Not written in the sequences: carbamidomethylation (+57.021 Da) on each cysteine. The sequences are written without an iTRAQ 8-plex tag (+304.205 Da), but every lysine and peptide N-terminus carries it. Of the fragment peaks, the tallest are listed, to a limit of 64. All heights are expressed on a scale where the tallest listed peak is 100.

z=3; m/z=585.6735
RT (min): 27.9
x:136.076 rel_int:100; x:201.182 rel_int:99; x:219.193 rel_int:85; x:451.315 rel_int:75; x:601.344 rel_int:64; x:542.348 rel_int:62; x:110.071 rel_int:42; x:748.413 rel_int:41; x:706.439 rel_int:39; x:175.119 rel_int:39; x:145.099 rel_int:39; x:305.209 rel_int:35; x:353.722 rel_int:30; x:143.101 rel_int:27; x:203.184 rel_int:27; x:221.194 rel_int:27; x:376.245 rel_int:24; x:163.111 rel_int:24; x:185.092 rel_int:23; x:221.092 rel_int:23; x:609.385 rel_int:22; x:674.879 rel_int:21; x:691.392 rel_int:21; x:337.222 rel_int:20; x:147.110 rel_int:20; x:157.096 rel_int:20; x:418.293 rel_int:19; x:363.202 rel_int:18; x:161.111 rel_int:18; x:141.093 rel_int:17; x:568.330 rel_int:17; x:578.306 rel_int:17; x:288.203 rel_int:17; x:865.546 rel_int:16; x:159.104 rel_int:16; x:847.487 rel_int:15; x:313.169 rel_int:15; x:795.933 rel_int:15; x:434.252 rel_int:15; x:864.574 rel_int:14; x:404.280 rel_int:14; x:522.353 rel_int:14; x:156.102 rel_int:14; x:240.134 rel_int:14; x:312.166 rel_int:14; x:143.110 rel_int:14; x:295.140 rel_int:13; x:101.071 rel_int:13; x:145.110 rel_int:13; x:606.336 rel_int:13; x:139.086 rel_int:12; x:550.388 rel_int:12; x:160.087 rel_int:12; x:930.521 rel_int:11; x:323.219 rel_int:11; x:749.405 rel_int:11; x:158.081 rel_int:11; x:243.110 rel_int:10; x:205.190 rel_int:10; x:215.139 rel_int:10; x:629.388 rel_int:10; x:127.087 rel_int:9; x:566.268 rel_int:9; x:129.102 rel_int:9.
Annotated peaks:
451.32 → y1 +K
522.35 → y2 +A
609.39 → y3 +S
706.44 → y4 +P
353.72 → y4++
434.25 → b1 +E
578.31 → b3 +SG
691.39 → b4 +I
748.41 → b5 +G
847.49 → b6 +V
930.52 → b7-H2O
305.21 → tag ion
Potential peptides:
1. ESGIGVTTPSAK (prob. 0.99)
Formula: C62[13C]14H131N19[15N]2O25 | Theoretical neutral mass: 1754.0035 Da | Matched intensity: 21% | Cleavages seen: 9 of 11 | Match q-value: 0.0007 | Organism: Penaeus vannamei | Precursor neutral mass: 1753.999 Da

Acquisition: Sampled organism(s): Penaeus vannamei. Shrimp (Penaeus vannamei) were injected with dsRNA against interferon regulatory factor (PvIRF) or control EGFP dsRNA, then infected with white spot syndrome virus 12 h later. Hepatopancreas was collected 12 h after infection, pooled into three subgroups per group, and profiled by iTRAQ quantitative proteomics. Sample conditions: material: hepatopancreas; treatment: white spot syndrome virus infection; time: 12 h post infection. Digest: trypsin. Data acquired on Q Exactive HF.